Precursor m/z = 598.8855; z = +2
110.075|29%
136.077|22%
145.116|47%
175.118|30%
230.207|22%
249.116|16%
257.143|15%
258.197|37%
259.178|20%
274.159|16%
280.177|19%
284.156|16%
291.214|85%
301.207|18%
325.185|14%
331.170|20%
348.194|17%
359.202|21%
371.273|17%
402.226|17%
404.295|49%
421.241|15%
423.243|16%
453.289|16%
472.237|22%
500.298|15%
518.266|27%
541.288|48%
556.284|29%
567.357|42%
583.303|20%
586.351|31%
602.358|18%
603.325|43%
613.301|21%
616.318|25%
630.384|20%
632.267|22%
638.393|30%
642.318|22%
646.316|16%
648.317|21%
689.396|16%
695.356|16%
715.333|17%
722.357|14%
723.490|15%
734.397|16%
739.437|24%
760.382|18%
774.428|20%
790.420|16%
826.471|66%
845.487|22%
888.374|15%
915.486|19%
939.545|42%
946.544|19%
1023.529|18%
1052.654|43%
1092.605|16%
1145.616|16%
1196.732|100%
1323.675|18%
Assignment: (itraq4)-LLSTAYLK(itraq4) (good)
Molecular formula: C51[13C]6H97N11[15N]2O14
Monoisotopic mass: 1195.7420 Da
Precursor mass error: +12.1 ppm
Bonds covered: 7 of 7
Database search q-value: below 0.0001
Protein match: Peptidylprolyl isomerase (DN052_02395, A0A2W1K5D3)
Residues: 495-502
Protein's organism: Acidithiobacillus ferrooxidans
Residues the ladder does not order: none
What each peak is:
136.08 → Y immonium
291.21 → y1
371.27 → b2
404.30 → y2
567.36 → y3
630.38 → b5
638.39 → y4
739.44 → y5
826.47 → y6
939.55 → y7
1196.73 → prec

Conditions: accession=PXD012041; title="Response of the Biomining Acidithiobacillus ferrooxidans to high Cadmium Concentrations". The sample was obtained from Acidithiobacillus ferrooxidans ATCC 53993. Experimental condition: strain: ATCC 53993; material: cells; itraq mix: control (114), adapted to 100 mM CdSO4 (115), 60 min shock in 75 mM CdSO4 (116). The protease used was trypsin. Spectra from TripleTOF 5600.